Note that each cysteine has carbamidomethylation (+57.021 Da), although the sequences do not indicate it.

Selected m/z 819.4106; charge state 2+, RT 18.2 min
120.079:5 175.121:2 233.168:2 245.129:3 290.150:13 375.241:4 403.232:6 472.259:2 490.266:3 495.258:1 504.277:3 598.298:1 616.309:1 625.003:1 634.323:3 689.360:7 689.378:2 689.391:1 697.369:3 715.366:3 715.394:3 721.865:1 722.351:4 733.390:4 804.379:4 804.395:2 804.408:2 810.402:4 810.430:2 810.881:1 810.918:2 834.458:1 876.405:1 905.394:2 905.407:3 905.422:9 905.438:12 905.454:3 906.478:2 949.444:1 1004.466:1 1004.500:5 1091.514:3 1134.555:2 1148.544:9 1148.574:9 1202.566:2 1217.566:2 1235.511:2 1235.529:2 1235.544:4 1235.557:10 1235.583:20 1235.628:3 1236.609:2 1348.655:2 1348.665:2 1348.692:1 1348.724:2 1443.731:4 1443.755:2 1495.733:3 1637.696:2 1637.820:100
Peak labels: y1 +R 175.12, y4 +TID 504.28, y6 +GQ 689.36, y7 +D 804.38, y8 +T 905.44, y9 +V 1004.50, y10 +S 1091.51, y11 +G 1148.54, y14 +FIS 1495.73, b3 +AAF 290.15, b4 +I 403.23, b5 +S 490.27, b7 +GS 634.32, b8 +V 733.39, b9 +T 834.46, b10 +D 949.44, b12 +GQ 1134.56, b13 +T 1235.58, b14 +I 1348.67, b5-18 472.26, b7-18 616.31, b8-18 715.37, b13-18 1217.57, a4 375.24, p-18^2 810.40, p-17^2 810.88, p 1637.82, imm(F) 120.08
Sequences that fit:
- AAFISGSVTDGQTIDR 0.99
Mods: none | Elemental formula: C69H112N20O26 | Explained intensity: 70% | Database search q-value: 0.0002 | Neutral mass: 1636.807 Da | Stretches of unproven order: G11-Q12

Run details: Experimental condition: organism: Mycobacterium bovis BCG; medium: Sauton medium; extract: SDS-PAGE gel band, in-gel trypsin digest. Protein digestion was performed with trypsin. The experiment used TripleTOF 5600 as its mass spectrometer.